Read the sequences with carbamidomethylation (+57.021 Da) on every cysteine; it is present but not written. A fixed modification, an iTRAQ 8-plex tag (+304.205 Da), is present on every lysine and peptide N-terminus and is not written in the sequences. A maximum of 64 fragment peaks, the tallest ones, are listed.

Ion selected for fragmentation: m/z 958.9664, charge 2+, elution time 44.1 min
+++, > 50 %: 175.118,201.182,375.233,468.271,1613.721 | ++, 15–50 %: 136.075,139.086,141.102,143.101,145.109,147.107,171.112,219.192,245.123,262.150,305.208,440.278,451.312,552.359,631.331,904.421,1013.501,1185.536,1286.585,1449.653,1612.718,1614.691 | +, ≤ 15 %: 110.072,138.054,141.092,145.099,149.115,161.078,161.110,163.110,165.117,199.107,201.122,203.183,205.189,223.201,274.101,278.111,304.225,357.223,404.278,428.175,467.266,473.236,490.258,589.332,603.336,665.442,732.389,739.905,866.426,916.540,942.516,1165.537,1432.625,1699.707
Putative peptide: YYTGDFNYVDISR
Probability correct: 99%
Mods: only the fixed ones
Formula: C81[13C]7H125N20[15N]O27
Calculated mass: 1915.9259 Da
Explained intensity: 51%
Cleavages seen: 11 of 12
Measured neutral mass: 1915.918 Da
Peak assignments:
175.118	y1
262.150	y2
375.233	y3
490.258	y4
589.332	y5
866.426	y7
1013.501	y8
1185.536	y10
1286.585	y11
1449.653	y12
468.271	b1
631.331	b2
732.389	b3
904.421	b5
1165.537	b7
245.123	y2-NH3
357.223	y3-H2O
473.236	y4-NH3
1432.625	y12-NH3
440.278	a1
603.336	a2
201.122	int. IS
274.101	int. TGD
278.111	int. NY
136.075	immonium Y
305.208	whole tag

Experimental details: The peptides result from digestion with trypsin. The measurements were made on Q Exactive.